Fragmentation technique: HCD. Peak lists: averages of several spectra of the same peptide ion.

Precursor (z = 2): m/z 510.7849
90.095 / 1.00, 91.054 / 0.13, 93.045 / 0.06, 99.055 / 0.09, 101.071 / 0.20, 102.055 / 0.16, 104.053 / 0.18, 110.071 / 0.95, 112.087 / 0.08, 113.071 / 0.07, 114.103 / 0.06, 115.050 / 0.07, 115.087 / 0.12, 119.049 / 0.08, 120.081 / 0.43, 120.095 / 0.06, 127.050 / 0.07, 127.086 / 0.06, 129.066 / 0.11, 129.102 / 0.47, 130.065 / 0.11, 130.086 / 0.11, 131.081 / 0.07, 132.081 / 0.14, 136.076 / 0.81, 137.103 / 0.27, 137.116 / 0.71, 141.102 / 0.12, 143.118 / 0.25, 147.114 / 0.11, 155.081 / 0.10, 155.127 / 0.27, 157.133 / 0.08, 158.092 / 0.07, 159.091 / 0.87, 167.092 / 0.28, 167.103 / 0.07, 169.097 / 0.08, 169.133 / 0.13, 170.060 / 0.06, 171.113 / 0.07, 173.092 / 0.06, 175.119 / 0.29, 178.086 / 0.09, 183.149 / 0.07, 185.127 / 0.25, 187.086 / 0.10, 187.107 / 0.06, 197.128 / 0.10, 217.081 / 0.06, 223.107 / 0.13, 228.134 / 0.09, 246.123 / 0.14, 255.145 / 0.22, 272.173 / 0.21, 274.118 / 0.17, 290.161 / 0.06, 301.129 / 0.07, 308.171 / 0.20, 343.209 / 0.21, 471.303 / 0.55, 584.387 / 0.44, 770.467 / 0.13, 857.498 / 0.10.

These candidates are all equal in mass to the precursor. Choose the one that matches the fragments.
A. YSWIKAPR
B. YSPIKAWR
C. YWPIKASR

A, which is YSWIKAPR. Ion matches (b and y): 7 for A, 3 for B and 2 for C.

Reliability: 0.99
Peak assignments:
ion	m/z
y1	175.119
y2	272.173
y3	343.209
y4	471.303
y5	584.387
y6	770.467
y7	857.498
y1-NH3	158.092
y2-NH3	255.145
a2	223.107
immonium R-NH3	112.087
immonium Y	136.076
immonium W	159.091